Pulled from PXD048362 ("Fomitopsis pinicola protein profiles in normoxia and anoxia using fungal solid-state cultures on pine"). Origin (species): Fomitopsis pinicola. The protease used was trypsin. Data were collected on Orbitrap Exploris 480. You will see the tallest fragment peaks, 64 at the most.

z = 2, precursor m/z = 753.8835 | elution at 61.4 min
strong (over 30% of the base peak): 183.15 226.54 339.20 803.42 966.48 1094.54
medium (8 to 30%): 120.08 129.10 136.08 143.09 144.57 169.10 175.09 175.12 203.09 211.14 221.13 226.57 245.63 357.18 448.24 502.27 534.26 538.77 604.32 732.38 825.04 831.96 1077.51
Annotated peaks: 175.12 = y1 +R | 448.24 = y4 +AMA | 604.32 = y6 +GV | 732.38 = y7 +Q | 803.42 = y8 +A | 966.48 = y9 +Y | 1094.54 = y10 +Q | 203.09 = b2 +MA | 1077.51 = y10-NH3 | 175.09 = a2 | 339.20 = internal PIQ | 502.27 = internal PIQY | 136.08 = immonium Y
First choice: MAPIQYAQGVAMAR
Match confidence: 99%
Elemental formula: C65H107N19O18S2; Share of listed intensity explained: 47%; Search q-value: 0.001; Residues whose order the peaks leave open: M1-A2, P3-I4, G9-V10, A11-A13